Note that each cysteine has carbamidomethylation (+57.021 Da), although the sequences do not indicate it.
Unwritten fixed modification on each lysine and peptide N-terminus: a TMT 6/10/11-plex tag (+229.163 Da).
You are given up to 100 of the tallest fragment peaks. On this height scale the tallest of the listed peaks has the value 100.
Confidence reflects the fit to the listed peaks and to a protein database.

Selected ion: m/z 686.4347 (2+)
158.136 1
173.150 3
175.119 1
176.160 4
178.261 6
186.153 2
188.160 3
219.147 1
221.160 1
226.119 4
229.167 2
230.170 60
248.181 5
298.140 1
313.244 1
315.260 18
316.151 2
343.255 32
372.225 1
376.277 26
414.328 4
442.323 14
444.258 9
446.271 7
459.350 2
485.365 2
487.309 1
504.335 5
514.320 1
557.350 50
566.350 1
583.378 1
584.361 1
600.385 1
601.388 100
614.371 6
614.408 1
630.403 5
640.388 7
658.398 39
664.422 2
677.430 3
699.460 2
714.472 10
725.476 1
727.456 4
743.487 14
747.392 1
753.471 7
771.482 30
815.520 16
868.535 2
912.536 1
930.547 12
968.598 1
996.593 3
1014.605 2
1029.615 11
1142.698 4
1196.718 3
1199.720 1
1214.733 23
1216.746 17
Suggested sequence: LVDTLPQK
Confidence in the match: 0.99
Mods: only the fixed ones | Chemical formula: C57[13C]8H112N12[15N]2O17 | Monoisotopic mass: 1370.8539 Da | Mass error: +0.7 ppm | Matched intensity: 80% | Bond coverage: 7 of 7 | Protein match: Uteroglobin (Scgb1a1, A0A061IBM0) | Species: Cricetulus griseus | Order taken from the database: none
Fragment ions:
m/z 601.388: y3
m/z 230.170: cleaved tag
m/z 557.350: b3
m/z 658.398: b4
m/z 343.255: b1
m/z 771.482: b5
m/z 376.277: y1
m/z 315.260: a1
m/z 815.520: y5
m/z 442.323: b2
m/z 743.487: a5
m/z 930.547: y6
m/z 1029.615: y7
m/z 714.472: y4
m/z 753.471: b5-H2O
m/z 640.388: b4-H2O
m/z 630.403: a4
m/z 504.335: y2
m/z 414.328: a2
m/z 226.119: internal PQ
m/z 677.430: prec-H2O++
m/z 996.593: b7
m/z 316.151: internal VDT
m/z 868.535: b6
m/z 583.378: y3-H2O
m/z 487.309: y2-NH3
m/z 298.140: internal VDT-H2O
m/z 584.361: y3-NH3
m/z 968.598: a7
m/z 912.536: y6-H2O

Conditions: Organism of origin: Cricetulus griseus. The sample: tmt channels: CHO-K1-IgG cells, CHL-YN-IgG cells, lung tissue (triplicates); fraction: 12. Proteins were subjected to digestion with trypsin. Acquisition details: instrument Orbitrap Fusion Lumos, fragmentation HCD.